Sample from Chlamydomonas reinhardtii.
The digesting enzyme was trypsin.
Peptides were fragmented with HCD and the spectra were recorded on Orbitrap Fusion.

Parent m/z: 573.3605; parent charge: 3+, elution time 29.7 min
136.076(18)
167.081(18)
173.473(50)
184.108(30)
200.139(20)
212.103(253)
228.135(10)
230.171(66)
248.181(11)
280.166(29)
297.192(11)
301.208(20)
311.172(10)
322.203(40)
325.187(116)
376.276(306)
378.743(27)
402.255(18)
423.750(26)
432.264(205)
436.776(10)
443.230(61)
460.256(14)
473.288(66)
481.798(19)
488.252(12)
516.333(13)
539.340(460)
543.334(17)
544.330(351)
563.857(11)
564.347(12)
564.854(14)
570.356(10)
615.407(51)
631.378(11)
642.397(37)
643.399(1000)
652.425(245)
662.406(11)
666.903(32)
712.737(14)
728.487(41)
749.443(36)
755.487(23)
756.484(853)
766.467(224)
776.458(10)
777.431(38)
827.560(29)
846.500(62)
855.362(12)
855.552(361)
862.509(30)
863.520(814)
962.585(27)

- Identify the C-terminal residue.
  Lysine, i.e. K.

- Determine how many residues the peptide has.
  Residues: 12.

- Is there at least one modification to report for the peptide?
  Yes, report a TMT 6/10/11-plex tag on the N-terminus and a TMT 6/10/11-plex tag on K12.

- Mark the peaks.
  imm. Y: 136.076
PN-CO internal: 184.108
NL-CO internal: 200.139
PN internal: 212.103
NL internal: 228.135
intact tag: 230.171
b1: 301.208
VPN internal: 311.172
PNL internal: 325.187
y1: 376.276
b2: 402.255
y5-NH3++: 423.750
y5++: 432.264
b3: 473.288
y6++: 481.798
PNLY internal: 488.252
a4: 516.333
y2: 539.340
b4: 544.330
a5: 615.407
b5: 643.399
y3: 652.425
a6: 728.487
y4-NH3: 749.443
b6: 756.484
y4: 766.467
a7: 827.560
y5-NH3: 846.500
b7: 855.552
y5: 863.520
y6: 962.585

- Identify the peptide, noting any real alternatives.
  [TMT6plex]-ATAAVIVPNLYK[TMT6plex]
Certainty: 99%

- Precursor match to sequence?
  Calculated m/z: 573.3587; error: +3.1 ppm.

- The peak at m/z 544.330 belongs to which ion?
  The peak at m/z 544.330 is b4: the first 4 residues (ATAA), charge 1+.